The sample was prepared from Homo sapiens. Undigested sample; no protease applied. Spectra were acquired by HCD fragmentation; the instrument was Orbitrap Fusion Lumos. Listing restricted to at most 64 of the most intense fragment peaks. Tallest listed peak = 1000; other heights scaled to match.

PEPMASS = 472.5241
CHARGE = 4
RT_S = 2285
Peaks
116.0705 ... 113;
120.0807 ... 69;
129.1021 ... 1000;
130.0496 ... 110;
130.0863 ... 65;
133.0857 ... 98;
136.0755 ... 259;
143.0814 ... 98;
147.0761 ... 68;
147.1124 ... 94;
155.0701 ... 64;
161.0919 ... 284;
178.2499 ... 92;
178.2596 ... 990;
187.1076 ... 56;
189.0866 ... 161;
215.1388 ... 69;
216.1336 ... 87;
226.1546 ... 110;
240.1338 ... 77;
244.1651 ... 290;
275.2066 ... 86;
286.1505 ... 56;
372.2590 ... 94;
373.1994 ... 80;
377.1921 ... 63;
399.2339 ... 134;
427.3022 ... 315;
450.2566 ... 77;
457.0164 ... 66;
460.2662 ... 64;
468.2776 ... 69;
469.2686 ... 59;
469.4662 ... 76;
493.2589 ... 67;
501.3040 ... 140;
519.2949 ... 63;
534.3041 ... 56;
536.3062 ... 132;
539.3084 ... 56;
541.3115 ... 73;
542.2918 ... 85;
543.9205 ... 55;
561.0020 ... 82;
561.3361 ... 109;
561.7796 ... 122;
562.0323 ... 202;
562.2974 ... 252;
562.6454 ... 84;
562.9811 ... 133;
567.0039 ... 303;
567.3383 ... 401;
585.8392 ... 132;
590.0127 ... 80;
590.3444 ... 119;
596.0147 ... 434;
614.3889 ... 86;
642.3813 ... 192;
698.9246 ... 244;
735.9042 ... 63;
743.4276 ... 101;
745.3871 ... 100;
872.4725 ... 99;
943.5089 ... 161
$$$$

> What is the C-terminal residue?
The residue is lysine (K).

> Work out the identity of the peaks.
129.1021,y1-H2O
596.0147,y16+++
567.3383,y15+++ 13C
567.0039,y15+++
244.1651,y2
161.0919,a2
698.9246,y12++
642.3813,y11++
943.5089,y8
189.0866,b2
501.3040,y4
536.3062,y9++
585.8392,y10++
226.1546,y2-H2O
743.4276,y6
872.4725,y7
372.2590,y3
147.1124,y1
614.3889,y5
468.2776,int LEKP
130.0863,y1-NH3

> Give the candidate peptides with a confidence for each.
1) TSSSKLLVKAEELEKPK [0.99]

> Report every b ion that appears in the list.
b2.

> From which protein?
Craniofacial development protein 1 (CFDP1, Q9UEE9), residues 142 to 158.

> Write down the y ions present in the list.
y1, y2, y3, y4, y5, y6, y7, y8, y9, y10, y11, y12, y15 and y16.